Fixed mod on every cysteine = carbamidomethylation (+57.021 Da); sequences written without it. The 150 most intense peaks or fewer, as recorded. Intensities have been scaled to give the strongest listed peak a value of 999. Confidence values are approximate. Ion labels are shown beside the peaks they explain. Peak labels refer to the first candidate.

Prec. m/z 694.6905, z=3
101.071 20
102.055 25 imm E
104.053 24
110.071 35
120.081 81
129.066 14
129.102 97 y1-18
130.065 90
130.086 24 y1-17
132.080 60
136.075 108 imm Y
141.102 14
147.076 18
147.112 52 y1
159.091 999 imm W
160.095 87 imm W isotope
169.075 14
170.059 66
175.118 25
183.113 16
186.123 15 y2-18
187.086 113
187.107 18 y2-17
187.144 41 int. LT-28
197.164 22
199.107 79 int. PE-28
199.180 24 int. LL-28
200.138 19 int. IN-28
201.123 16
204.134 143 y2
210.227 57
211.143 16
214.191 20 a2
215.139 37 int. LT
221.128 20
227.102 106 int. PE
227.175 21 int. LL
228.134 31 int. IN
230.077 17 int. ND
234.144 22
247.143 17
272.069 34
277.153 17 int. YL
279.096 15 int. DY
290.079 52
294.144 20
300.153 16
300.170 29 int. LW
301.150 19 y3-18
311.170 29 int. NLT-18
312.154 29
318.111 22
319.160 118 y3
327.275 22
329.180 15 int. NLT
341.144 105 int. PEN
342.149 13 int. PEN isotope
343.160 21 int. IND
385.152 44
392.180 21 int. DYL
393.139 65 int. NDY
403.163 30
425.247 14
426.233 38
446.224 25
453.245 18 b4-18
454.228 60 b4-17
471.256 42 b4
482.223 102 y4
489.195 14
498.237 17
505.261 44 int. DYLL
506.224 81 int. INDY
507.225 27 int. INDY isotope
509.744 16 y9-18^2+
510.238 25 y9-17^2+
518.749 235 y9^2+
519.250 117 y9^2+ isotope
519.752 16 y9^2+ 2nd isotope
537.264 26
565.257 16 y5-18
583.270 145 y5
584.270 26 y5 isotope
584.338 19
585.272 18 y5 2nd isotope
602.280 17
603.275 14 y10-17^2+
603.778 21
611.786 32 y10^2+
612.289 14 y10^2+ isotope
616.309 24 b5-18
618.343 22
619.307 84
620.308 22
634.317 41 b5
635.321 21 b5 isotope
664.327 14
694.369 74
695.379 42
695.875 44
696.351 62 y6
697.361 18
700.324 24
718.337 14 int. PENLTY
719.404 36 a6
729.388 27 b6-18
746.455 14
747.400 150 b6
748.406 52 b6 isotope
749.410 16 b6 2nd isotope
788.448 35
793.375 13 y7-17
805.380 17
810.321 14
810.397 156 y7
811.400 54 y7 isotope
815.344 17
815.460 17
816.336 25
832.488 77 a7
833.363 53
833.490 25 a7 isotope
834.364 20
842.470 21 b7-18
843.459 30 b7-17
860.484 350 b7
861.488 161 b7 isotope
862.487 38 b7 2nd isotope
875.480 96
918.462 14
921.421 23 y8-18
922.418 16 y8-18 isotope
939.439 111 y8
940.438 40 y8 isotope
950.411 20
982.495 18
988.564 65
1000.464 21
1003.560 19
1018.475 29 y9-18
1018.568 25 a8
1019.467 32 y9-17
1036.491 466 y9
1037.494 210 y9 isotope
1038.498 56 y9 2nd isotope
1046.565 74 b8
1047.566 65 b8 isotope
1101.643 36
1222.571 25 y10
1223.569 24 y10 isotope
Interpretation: KINDYLLWPENLTYDGK
Confidence: 99%
Modified residues: none
Mass error: +1.3 ppm
Intensity explained: 75%
Cleavages seen: 13 of 16
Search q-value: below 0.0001
Measured neutral mass: 2081.050 Da
Residues the ladder does not order: K1-D4

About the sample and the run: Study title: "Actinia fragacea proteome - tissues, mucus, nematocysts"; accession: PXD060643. organism=Actinia fragacea. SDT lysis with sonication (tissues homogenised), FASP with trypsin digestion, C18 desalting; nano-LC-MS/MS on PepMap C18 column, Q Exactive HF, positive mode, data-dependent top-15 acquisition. Experimental condition: material: nematocysts; extract: SDT buffer protein extract, trypsin digest. Protease for the digest: trypsin. The measurements were made on Q Exactive HF.